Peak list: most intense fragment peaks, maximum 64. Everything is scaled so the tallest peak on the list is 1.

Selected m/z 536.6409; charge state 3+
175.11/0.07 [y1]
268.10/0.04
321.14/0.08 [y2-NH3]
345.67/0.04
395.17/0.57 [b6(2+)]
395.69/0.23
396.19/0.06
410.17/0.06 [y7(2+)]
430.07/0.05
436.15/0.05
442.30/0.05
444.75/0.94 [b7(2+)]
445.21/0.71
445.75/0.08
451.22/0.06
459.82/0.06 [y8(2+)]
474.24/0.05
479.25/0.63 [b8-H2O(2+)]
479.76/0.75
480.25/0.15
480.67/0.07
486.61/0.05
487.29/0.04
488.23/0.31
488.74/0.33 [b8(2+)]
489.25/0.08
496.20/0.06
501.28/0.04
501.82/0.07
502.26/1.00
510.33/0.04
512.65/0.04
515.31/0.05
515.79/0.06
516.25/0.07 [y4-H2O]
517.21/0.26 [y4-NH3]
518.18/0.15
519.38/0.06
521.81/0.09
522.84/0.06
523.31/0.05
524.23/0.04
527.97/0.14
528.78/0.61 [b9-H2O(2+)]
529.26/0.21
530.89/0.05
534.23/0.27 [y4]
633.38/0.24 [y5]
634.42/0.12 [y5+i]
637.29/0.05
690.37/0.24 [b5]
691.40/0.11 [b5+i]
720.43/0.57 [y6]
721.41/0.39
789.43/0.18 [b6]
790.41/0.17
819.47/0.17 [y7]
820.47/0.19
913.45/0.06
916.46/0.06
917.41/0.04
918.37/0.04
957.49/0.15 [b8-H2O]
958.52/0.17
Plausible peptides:
* (+304.21)-AGGAEVVSVPVYR (0.99)
Chemical formula: C66[13C]7H119N17[15N]2O21; Explained intensity: 48%; Measured neutral mass: 1606.901 Da; Order not shown by the fragments: A1-E5, P10-Y12

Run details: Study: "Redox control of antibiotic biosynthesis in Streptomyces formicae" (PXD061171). The sample derives from Streptomyces formicae. Recorded for this sample: material: whole-cell biomass; medium: SFM agar; time: 5 days growth. Proteins were cut into peptides with trypsin. Mass spectrometer Orbitrap Eclipse, fragmentation CID. MS2 resolution: low (0.5 m/z tolerance).